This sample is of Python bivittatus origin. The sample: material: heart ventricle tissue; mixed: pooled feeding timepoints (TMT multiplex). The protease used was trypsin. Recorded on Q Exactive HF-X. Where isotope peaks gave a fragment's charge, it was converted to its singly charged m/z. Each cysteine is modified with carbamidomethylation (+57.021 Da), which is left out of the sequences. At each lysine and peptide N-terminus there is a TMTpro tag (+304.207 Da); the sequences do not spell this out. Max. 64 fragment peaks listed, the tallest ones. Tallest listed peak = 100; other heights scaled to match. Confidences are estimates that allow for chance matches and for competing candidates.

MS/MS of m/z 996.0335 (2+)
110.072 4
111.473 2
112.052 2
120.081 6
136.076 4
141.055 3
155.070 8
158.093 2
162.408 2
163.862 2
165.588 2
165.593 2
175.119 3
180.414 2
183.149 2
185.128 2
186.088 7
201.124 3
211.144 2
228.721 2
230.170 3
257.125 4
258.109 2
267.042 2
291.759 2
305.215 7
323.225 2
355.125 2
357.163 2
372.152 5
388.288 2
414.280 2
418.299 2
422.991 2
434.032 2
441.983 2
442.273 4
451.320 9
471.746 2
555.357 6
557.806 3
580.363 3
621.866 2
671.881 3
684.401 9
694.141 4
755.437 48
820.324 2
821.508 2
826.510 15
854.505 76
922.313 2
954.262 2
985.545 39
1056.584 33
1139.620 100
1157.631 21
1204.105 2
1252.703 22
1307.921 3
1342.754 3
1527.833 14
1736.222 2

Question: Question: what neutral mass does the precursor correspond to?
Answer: Evaluating 2 × (m/z − 1.00728) gives 1990.052 Da.

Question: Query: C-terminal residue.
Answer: Phenylalanine, symbol F.

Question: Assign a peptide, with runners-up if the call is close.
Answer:
#1 HLEAVMATLANAADIF: near certain

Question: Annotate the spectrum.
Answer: 1139.620: b8-18 | 854.505: b5 | 755.437: b4 | 985.545: b6 | 1056.584: b7 | 1252.703: b9-18 | 1157.631: b8 | 826.510: a5 | 684.401: b3 | 305.215: intact tag | 186.088: int AN | 120.081: F immonium | 555.357: b2 | 372.152: int NAAD | 110.072: H immonium | 442.273: b1 | 257.125: int ANA | 258.109: int AAD | 414.280: a1 | 185.128: int LA | 158.093: int AN-28

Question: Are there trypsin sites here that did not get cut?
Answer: None were missed.

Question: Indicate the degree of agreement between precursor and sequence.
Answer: With a calculated m/z of 996.0332, the error comes to +0.3 ppm.

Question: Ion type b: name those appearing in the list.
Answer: b1, b2, b3, b4, b5, b6, b7 and b8.

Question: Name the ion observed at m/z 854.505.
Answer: The peak at m/z 854.505 comes from b5, that is, the first 5 residues (HLEAV), charge 1+.